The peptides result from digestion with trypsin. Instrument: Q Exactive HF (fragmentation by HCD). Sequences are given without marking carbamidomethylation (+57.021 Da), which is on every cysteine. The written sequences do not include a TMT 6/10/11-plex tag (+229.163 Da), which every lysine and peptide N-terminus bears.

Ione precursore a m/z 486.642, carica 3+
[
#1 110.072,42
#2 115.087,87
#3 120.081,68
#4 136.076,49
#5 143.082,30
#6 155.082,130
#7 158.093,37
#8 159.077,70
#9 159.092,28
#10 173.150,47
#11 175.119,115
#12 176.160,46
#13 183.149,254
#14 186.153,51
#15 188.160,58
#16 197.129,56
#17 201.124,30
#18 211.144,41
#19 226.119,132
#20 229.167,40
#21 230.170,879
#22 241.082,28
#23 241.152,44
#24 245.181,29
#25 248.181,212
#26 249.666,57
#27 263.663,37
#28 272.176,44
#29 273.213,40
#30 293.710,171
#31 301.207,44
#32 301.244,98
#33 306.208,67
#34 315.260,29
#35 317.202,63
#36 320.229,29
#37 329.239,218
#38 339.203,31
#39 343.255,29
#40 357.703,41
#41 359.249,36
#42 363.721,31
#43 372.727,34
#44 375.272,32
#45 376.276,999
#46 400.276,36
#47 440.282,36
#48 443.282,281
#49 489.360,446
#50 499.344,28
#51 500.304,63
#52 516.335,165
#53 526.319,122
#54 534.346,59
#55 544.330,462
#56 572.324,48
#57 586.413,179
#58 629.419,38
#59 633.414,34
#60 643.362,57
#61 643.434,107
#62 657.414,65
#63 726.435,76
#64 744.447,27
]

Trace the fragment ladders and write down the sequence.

Since the precursor at m/z 486.642 has charge 3+, its neutral mass is 1456.904 Da.

y series read C-terminus first; origin at water plus a proton (19.018):
y1 376.276: +357.258 = K(+229.16)
y2 489.360: +113.084 = L/I
y3 586.413: +97.053 = P
y4 643.434: +57.021 = G
From the last y ion to the intact peptide (MH+): 814.48 = an unassigned stretch

The b ladder begins at 1.007 (a proton) and is read from the N-terminus:
b1 329.239: +328.232 = V with the terminal +229.16
b2 443.282: +114.043 = N
b3 544.330: +101.048 = T
b4 657.414: +113.084 = L/I
b5 744.447: +87.033 = S

From b 744.447, y 643.434 and the neutral mass: 71.04 = A

VNTISAGPLK, calculated mass 1456.902 Da, is the peptide that was matched. These steps cannot tell L from I.

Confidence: confident
Identified fragments:
- 155.08: internal GP
- 159.08: internal SA
- 183.15: internal PL-28
- 201.12: internal IS
- 211.14: internal PL
- 226.12: internal AGP
- 230.17: cleaved tag
- 245.18: y2^2
- 293.71: y3^2
- 301.24: a1
- 329.24: b1
- 339.20: internal AGPL
- 359.25: y1-17
- 376.28: y1
- 443.28: b2
- 489.36: y2
- 516.34: a3
- 526.32: b3-18
- 544.33: b3
- 586.41: y3
- 629.42: a4
- 643.43: y4
- 657.41: b4
- 726.44: b5-18
- 744.45: b5